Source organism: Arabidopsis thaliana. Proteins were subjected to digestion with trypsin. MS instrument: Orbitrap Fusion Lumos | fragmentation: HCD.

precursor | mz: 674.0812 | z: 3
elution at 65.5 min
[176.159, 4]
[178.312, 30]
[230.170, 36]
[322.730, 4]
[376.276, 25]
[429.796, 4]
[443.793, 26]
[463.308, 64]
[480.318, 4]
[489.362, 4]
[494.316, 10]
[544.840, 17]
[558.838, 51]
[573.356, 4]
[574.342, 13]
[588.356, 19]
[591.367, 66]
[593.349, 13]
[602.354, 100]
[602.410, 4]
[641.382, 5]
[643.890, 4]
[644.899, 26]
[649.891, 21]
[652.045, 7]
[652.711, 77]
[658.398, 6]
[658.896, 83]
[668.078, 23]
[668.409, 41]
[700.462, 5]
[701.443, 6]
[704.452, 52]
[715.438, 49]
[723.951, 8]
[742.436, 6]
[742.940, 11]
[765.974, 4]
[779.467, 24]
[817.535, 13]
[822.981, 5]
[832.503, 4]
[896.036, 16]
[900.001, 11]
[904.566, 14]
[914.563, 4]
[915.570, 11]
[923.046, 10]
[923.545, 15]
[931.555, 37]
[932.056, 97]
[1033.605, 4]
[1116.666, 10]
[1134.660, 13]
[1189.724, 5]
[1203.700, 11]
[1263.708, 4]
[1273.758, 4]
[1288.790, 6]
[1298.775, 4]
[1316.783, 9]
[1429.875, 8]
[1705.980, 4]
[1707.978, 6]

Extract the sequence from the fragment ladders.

Precursor neutral mass is 2019.222 Da (m/z 674.0812, charge state 3+).

y ladder, starting at 19.018 for water plus a proton, read from the C-terminus:
y1 376.276: +357.258 = K(+229.16)
y2 463.308: +87.032 = S
y3 591.367: +128.059 = Q
y4 704.452: +113.085 = L/I
y5 817.535: +113.083 = L/I
y6 904.566: +87.031 = S
y7 1033.605: +129.039 = E
y8 1134.660: +101.055 = T
y9 1263.708: +129.048 = E
Beyond the last y ion, up to the whole peptide (MH+): 756.52 = unidentified residues

b ladder, read from the N-terminal end, beginning with a proton (1.007):
b? 1116.666: +1115.659 = unidentified residues
b? 1203.700: +87.034 = S
b? 1316.783: +113.083 = L/I
b? 1429.875: +113.092 = L/I
From: last b ion; to: whole peptide (MH+ - H2O); difference: 572.34 = unidentified residues

Together the steps give <gap 756.52>ETESLLQSK(+229.16), with each open stretch written as its mass. Each L may be isoleucine.

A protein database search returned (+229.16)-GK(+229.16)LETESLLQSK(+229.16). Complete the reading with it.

(+229.16)-GK(+229.16)L weighs 756.526, for the gap of 756.52.
Peptide mass: 2019.218 Da (calculated).

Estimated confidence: 0.99
Ions assigned: b7^2 (602.354), b8^2 (658.896), y3 (591.367), y2 (463.308), y4 (704.452), b6^2 (558.838), b9^2 (715.438), precursor-NH3^3 (668.409), cleaved tag (230.170), b4^2 (443.793), y1 (376.276), b10^2 (779.467), precursor-H2O^3 (668.078), b8-H2O^2 (649.891), y6 (904.566), y3-NH3 (574.342), y8 (1134.660), y5 (817.535), b7-H2O^2 (593.349), b7 (1203.700), b5^2 (494.316), b6 (1116.666), b8 (1316.783), b9 (1429.875), internal K(+229.16)LET (701.443), a8 (1288.790), b11^2 (822.981), y3-H2O (573.356), b8-H2O (1298.775), y7 (1033.605), y9 (1263.708), b2^2 (322.730)